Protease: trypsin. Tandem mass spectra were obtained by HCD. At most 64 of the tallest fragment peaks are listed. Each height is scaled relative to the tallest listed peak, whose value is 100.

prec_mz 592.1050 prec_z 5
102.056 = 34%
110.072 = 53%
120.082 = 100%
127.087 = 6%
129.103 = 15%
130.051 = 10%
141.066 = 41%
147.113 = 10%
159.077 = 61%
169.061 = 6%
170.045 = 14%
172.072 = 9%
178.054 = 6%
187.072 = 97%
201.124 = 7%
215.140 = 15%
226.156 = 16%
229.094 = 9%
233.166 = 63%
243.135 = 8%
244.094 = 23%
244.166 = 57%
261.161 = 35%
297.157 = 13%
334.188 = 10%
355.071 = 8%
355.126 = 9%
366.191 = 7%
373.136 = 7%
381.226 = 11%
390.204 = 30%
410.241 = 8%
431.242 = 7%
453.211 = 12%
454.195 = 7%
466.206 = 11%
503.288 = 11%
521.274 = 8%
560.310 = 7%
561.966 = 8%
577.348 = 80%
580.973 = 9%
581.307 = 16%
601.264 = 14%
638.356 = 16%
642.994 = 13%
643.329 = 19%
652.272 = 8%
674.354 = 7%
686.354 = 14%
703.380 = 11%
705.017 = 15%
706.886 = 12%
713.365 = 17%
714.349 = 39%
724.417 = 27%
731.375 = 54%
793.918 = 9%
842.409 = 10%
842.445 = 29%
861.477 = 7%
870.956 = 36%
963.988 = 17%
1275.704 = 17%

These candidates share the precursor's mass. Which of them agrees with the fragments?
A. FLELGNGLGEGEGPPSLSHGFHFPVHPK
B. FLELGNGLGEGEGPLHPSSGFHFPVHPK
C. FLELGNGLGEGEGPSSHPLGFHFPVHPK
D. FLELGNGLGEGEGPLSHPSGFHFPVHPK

FLELGNGLGEGEGPSSHPLGFHFPVHPK, choice C.

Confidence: confident
Fragment matches: y1 (147.11); y2 (244.17); y3 (381.23); y5 (577.35); y6 (724.42); y7 (861.48); y7^2 (431.24); y11 (1275.70); y11^2 (638.36); y12^2 (706.89); y14^2 (793.92); y15^2 (842.45); y15^3 (561.97); y16^2 (870.96); y16^3 (580.97); y18^2 (963.99); y18^3 (642.99); y20^3 (705.02); b2 (261.16); b3 (390.20); b4 (503.29); b5 (560.31); b6 (674.35); b7 (731.38); y1-H2O (129.10); y2-H2O (226.16); b7-H2O (713.37); b7-NH3 (714.35); a2 (233.17); a7 (703.38); int GE-CO (159.08); int GE-H2O (169.06); int GN (172.07); int GE (187.07); int LE-CO (215.14); int GNG (229.09); int LE (243.14); int GEG (244.09); int PVH (334.19); int GEGE (373.14); imm E (102.06); imm H (110.07); imm F (120.08); y16^3 isotope (581.31); y18^3 isotope (643.33)